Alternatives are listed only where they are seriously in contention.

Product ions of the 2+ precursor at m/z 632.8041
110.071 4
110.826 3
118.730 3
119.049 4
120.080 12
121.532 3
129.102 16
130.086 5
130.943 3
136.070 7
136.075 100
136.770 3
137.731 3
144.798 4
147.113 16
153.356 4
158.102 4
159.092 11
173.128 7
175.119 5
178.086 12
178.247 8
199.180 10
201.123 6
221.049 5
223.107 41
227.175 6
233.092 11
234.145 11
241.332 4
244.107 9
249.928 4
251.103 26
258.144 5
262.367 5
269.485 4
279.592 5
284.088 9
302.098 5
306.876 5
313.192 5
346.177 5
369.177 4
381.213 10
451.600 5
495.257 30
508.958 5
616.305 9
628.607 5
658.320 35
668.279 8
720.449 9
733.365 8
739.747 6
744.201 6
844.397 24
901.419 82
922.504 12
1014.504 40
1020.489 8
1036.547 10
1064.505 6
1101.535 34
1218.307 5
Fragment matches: y1 +K at 147.113; y2 +S at 234.145; y3 +F at 381.213; y4 +N at 495.257; y5 +Y at 658.320; y6 +W at 844.397; y7 +G at 901.419; y8 +L at 1014.504; y9 +S at 1101.535; b2 +YS at 251.103; y1-18 at 129.102; y1-17 at 130.086; b2-18 at 233.092; b3-18 at 346.177; a2 at 223.107; internal-SL-28 at 173.128; internal-SL at 201.123; internal-GW at 244.107; internal-SLG at 258.144; Imm-F at 120.080; Imm-Y at 136.075; Imm-W at 159.092
Sequences that fit: {"YSLGWYNFSK": 0.99}
Bonds covered: 9 of 9; Order taken from the database: none

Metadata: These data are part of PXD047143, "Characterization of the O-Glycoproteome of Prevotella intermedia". The material is from Prevotella intermedia ATCC 25611 = DSM 20706. The sample: strain: ATCC 25611. For digestion, trypsin was used. The data come from Orbitrap Fusion Lumos.